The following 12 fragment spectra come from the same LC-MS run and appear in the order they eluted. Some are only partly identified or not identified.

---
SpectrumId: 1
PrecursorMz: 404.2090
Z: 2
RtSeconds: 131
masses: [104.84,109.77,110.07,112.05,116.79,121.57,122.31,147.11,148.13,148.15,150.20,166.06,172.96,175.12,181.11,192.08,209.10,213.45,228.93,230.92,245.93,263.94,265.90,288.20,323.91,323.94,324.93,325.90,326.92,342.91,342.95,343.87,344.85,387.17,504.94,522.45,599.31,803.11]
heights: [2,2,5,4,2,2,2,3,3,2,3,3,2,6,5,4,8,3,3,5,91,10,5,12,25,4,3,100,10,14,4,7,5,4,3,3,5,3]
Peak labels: no ion series assigned
Top candidate: none found

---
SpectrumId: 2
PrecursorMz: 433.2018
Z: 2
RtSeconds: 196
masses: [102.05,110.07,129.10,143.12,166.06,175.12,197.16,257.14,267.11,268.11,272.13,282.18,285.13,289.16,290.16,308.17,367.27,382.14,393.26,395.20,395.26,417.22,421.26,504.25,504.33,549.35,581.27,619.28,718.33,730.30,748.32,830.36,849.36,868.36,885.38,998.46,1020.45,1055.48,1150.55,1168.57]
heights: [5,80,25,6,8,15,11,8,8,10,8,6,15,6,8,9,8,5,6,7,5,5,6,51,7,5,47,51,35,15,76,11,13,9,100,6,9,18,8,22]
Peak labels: 175.12 [y1] | 395.20 [y3] | 581.27 [y5] | 718.33 [y6] | 285.13 [b2] | 257.14 [a2] | 102.05 [E immonium] | 110.07 [H immonium]
Top candidate: FHGEGYR (0.95)
Theoretical neutral mass: 864.3879 Da; Precursor mass error: +1.4 ppm; Explained intensity: 28%

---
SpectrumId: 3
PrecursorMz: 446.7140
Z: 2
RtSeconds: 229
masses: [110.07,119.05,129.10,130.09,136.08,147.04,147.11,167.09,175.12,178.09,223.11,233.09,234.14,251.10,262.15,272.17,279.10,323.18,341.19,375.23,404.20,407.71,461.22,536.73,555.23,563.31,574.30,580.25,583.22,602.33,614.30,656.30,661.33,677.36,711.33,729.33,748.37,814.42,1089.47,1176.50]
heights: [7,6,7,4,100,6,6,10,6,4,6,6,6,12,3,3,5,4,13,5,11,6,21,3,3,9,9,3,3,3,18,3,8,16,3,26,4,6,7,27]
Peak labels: 147.11 [y1] | 404.20 [y3] | 461.22 [y4] | 574.30 [y5] | 661.33 [y6] | 748.37 [y7] | 129.10 [y1-H2O] | 130.09 [y1-NH3]
Top candidate: GSSSLGPC[Carbamidomethyl]K (0.99)
Theoretical neutral mass: 891.4120 Da; Precursor mass error: +1.6 ppm; Explained intensity: 17%

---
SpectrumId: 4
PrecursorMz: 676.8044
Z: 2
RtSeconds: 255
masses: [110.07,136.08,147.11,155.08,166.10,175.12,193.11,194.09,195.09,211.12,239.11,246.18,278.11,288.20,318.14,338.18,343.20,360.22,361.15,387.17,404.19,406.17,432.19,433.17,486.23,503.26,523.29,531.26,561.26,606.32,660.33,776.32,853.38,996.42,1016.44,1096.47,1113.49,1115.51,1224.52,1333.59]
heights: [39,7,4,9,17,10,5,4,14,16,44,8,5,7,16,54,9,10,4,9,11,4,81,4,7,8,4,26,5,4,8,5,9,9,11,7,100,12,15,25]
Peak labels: no ion series assigned
Top candidate: unassigned

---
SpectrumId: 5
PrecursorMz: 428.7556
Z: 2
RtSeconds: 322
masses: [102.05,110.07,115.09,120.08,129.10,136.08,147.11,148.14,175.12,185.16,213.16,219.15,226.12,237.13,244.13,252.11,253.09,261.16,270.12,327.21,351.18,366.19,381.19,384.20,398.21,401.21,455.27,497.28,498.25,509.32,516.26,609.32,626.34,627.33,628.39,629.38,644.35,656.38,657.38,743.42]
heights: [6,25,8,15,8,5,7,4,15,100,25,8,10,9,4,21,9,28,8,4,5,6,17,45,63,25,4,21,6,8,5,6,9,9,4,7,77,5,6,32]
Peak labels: 147.11 [y1] | 261.16 [y2] | 398.21 [y3] | 497.28 [y4] | 644.35 [y5] | 743.42 [y6] | 213.16 [b2] | 129.10 [y1-H2O] | 244.13 [y2-NH3] | 381.19 [y3-NH3] | 627.33 [y5-NH3] | 185.16 [a2] | 237.13 [int(VH)] | 252.11 [int(HN)] | 351.18 [int(VHN)] | 384.20 [int(FVH)] | 110.07 [H immonium] | 120.08 [F immonium]
Top candidate: IVFVHNK (0.99)
Theoretical neutral mass: 855.4967 Da; Precursor mass error: -0.0 ppm; Explained intensity: 75%

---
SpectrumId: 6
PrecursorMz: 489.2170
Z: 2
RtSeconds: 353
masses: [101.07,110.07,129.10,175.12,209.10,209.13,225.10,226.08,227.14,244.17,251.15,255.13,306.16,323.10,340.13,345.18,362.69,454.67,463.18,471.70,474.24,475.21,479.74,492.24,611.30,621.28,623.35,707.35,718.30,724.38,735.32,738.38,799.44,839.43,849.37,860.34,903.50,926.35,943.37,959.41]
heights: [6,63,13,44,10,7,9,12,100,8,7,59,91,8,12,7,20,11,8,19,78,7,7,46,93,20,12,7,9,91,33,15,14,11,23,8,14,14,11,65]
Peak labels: 175.12 [y1] | 306.16 [y2] | 492.24 [y3] | 621.28 [y4] | 735.32 [y5] | 849.37 [y6] | 475.21 [y3-NH3] | 718.30 [y5-NH3] | 225.10 [b2-H2O] | 226.08 [b2-NH3] | 340.13 [b3-NH3] | 101.07 [a1]
Top candidate: QNNEWMR (0.99)
Theoretical neutral mass: 976.4185 Da; Precursor mass error: +1.0 ppm; Explained intensity: 29%

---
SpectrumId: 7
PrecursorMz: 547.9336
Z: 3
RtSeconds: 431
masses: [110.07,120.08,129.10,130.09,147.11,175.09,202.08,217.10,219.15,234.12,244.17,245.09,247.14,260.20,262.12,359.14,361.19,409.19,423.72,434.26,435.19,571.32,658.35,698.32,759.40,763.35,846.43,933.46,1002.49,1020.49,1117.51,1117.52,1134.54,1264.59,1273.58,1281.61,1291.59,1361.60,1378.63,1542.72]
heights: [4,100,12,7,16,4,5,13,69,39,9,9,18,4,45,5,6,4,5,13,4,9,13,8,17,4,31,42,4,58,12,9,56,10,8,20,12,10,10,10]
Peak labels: 147.11 [y1] | 260.20 [y2] | 434.26 [y4] | 571.32 [y5] | 658.35 [y6] | 759.40 [y7] | 846.43 [y8] | 423.72 [y8²⁺] | 933.46 [y9] | 1020.49 [y10] | 1134.54 [y11] | 1281.61 [y12] | 698.32 [y13²⁺] | 1542.72 [y14] | 247.14 [b2] | 361.19 [b3] | 129.10 [y1-H2O] | 130.09 [y1-NH3] | 1002.49 [y10-H2O] | 1117.51 [y11-NH3] | 1378.63 [y13-NH3] | 763.35 [y14-NH3²⁺] | 219.15 [a2] | 202.08 [int(NS)] | 234.12 [int(FN-CO)] | 262.12 [int(FN)] | 409.19 [int(FNF)] | 110.07 [H immonium] | 120.08 [F immonium]
Top candidate: VFNFNSSSTSHSSLK (0.99)
Theoretical neutral mass: 1640.7794 Da; Precursor mass error: -0.3 ppm; Explained intensity: 87%

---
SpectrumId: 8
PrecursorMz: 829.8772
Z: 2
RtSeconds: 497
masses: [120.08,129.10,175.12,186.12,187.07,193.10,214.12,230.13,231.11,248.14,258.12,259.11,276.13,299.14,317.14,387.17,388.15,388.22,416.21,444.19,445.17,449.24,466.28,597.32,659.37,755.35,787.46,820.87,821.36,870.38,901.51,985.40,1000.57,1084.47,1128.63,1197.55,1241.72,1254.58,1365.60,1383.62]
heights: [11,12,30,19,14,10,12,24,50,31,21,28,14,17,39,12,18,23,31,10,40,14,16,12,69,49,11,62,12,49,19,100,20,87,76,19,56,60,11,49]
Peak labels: 175.12 [y1] | 466.28 [y3] | 755.35 [y5] | 870.38 [y6] | 985.40 [y7] | 1084.47 [y8] | 1197.55 [y9] | 1254.58 [y10] | 1383.62 [y11] | 276.13 [b2] | 1365.60 [y11-H2O] | 258.12 [b2-H2O] | 259.11 [b2-NH3] | 387.17 [b3-H2O] | 388.15 [b3-NH3] | 444.19 [b4-H2O] | 445.17 [b4-NH3] | 248.14 [a2] | 820.87 [precursor-H2O²⁺] | 821.36 [precursor-NH3²⁺] | 187.07 [int(EG)] | 120.08 [F immonium]
Top candidate: QFEGLVDDC[Carbamidomethyl]EYKR (0.99)
Theoretical neutral mass: 1657.7406 Da; Precursor mass error: -0.5 ppm; Explained intensity: 59%

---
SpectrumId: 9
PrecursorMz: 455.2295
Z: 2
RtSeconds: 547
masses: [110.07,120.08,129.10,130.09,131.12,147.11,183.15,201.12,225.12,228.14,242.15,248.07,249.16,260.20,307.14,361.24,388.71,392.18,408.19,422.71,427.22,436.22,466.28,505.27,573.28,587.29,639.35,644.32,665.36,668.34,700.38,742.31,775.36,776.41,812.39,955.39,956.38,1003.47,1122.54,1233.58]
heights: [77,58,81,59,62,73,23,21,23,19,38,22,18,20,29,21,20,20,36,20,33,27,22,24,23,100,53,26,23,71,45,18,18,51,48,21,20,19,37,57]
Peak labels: no ion series assigned
Top candidate: no peptide assigned

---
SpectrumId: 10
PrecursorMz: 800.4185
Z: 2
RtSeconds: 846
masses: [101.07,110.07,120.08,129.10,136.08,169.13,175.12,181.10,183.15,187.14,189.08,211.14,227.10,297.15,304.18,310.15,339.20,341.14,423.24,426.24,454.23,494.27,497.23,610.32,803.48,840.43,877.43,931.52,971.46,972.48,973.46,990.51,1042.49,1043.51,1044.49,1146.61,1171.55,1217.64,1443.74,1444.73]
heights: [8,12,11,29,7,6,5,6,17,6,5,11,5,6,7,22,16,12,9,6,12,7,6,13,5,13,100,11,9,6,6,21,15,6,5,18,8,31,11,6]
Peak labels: no ion series assigned
Top candidate: unidentified

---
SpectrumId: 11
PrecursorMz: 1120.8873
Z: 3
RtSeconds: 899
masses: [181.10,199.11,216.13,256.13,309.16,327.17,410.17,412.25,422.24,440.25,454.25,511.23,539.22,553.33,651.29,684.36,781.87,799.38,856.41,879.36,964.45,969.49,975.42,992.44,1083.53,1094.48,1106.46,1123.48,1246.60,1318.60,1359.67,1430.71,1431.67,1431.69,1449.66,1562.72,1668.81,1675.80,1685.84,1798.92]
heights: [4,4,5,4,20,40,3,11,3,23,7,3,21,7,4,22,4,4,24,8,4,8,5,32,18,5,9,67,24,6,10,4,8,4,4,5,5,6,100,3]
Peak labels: 454.25 [y4] | 684.36 [y6] | 799.38 [y7] | 856.41 [y8] | 969.49 [y9] | 1083.53 [y10] | 1246.60 [y11] | 1359.67 [y12] | 1430.71 [y13] | 1685.84 [y16] | 1798.92 [y17] | 410.17 [b4] | 539.22 [b5] | 879.36 [b8] | 992.44 [b9] | 1123.48 [b10] | 1562.72 [b14] | 781.87 [b14²⁺] | 1675.80 [b15] | 1668.81 [y16-NH3] | 975.42 [b9-NH3] | 1106.46 [b10-NH3] | 511.23 [a5] | 181.10 [int(PT-H2O)] | 199.11 [int(PT)] | 256.13 [int(PGT)] | 309.16 [int(PTQ-H2O)] | 327.17 [int(PTQ)] | 440.25 [int(PTQI)] | 553.33 [int(PTQII)]
Top candidate: GQSHEPENLMPTQIIPGTALYNIGDMVHAAR (0.99)
Theoretical neutral mass: 3359.6391 Da; Precursor mass error: +0.3 ppm; Explained intensity: 90%

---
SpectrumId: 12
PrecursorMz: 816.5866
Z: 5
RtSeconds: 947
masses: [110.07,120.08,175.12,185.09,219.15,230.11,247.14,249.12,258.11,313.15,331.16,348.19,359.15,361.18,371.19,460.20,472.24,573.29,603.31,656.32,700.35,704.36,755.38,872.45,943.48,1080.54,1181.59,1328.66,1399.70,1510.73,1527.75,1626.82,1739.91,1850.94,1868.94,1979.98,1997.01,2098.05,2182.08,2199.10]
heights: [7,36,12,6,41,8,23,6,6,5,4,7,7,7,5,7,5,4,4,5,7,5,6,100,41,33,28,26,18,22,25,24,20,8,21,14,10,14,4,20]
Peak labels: no ion series assigned
Top candidate: not identified

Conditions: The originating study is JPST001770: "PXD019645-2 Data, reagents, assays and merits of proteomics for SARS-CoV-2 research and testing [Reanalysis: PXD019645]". Enzyme: trypsin. The peptides were measured on Orbitrap Fusion Lumos.